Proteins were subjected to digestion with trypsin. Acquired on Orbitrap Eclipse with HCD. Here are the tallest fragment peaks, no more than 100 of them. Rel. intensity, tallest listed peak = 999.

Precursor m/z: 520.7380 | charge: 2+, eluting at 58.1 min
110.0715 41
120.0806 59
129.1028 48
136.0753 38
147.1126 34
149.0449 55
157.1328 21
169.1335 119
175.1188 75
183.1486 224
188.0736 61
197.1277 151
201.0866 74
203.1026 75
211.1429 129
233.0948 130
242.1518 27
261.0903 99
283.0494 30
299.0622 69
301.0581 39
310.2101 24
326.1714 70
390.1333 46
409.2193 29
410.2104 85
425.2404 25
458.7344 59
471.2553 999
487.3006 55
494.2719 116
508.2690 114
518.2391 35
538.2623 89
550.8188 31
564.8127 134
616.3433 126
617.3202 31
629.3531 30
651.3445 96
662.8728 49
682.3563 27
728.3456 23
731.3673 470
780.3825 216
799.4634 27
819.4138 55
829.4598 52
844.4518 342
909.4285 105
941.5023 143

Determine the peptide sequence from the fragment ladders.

A precursor at m/z 520.7380 with charge 2+ means a neutral mass of 1039.461 Da.

Start at 19.018 (water plus a proton) and follow the y series from the C-terminus:
y1 175.1188: +156.1010 = R
y3 409.2193: +234.1005 = perhaps A + Y, or F + S, or H + P (order unknown)
y4 538.2623: +129.0430 = E
y5 651.3445: +113.0822 = L/I
y6 780.3825: +129.0380 = E
y7 909.4285: +129.0460 = E
From the last y ion up to MH+: 131.04 = M

b series, read from the N-terminus, starting from a proton (1.007):
b2 261.0903: +260.0830 = perhaps E + M (order unknown)
b3 390.1333: +129.0430 = E

The steps fix MEELE{234.1005}R, where a mass stands for residues that they leave open. L stands for leucine or isoleucine, which have the same mass.

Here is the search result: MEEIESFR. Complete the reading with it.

- SF: calculated 234.100, observed 234.1005
Peptide mass: 1039.464 Da (calculated).

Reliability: confident
What each peak is:
120.0806  imm. F
175.1188  y1
233.0948  a2
261.0903  b2
390.1333  b3
409.2193  y3
538.2623  y4
651.3445  y5
780.3825  y6
909.4285  y7
Probable co-eluting peptide: VPLDEALQR (2+, m/z 520.79): b2 197.1277, b3 310.2101, b4 425.2404, y4 487.3006, y5 616.3433, y6 731.3673, y7 844.4518, y8 941.5023